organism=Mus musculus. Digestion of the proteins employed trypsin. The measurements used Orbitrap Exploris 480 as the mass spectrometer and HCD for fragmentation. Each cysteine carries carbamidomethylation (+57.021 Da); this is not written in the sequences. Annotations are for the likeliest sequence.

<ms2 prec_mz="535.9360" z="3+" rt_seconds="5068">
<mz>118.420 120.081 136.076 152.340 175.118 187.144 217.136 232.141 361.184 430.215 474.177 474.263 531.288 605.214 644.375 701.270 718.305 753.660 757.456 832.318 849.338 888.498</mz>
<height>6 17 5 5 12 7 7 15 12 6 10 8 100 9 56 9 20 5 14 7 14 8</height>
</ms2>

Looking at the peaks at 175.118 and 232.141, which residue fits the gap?
Taking the difference yields 57.023, in agreement with glycine (G), residue mass 57.021.

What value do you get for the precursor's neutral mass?
With 1.00728 as the proton mass, (m/z − 1.00728) × 3 = 1604.786 Da.

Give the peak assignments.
{"175.118": "y1", "232.141": "y2", "361.184": "y3", "474.177": "b4", "474.263": "y4", "531.288": "y5", "605.214": "b5", "644.375": "y6", "701.270": "b6-NH3", "718.305": "b6", "757.456": "y7", "832.318": "b7-NH3", "849.338": "b7", "888.498": "y8"}

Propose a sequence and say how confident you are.
#1 NACQMLMILGLEGR [0.99]

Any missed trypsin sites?
Missed sites: 0.

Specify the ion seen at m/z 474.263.
The signal at m/z 474.263 corresponds to y4, namely the last 4 residues (LEGR), charge 1+.

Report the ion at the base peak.
You are looking at y5 at m/z 531.288, which corresponds to the last 5 residues (GLEGR), charge 1+.

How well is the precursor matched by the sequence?
The theoretical m/z is 535.9352, which gives an error of +1.5 ppm.